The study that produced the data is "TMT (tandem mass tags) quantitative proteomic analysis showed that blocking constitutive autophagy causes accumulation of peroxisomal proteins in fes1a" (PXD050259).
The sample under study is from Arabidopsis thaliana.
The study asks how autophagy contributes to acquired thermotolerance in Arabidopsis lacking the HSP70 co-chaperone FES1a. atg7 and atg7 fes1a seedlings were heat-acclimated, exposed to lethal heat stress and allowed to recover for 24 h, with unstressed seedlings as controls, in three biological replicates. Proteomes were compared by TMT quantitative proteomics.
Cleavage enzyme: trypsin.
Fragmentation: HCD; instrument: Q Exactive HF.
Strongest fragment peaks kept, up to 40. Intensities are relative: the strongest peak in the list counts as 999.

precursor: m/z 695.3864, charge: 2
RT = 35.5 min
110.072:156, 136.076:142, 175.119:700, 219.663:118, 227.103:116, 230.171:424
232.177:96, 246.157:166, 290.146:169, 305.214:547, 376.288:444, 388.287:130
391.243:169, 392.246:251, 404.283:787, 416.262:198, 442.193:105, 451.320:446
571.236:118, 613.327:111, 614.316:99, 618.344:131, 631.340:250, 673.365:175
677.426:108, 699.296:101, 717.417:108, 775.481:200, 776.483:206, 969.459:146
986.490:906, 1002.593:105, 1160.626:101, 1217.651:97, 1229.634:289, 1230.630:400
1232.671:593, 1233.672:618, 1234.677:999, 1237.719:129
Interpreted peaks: 175.12 y(1), 416.26 y(3), 673.37 y(5), 986.49 y(8), 404.28 b(1), 717.42 b(4), 969.46 y(8)-17, 376.29 a(1), 442.19 int PSEQ, 571.24 int PSEQE, 699.30 int PSEQEQ, 305.21 whole tag
Best hit: (+304.21)-VPSEQEQLR - firm
Mods: a TMTpro tag on the N-terminus
Calculated monoisotopic mass: 1388.7584 Da
Intensity explained: 39%
Bond coverage: 4 of 8
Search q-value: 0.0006
Protein match: Regulator of nonsense transcripts 1 homolog (UPF1, Q9FJR0)
Organism: Arabidopsis thaliana
Order taken from the database: P2-E4, Q5-E6, Q7-L8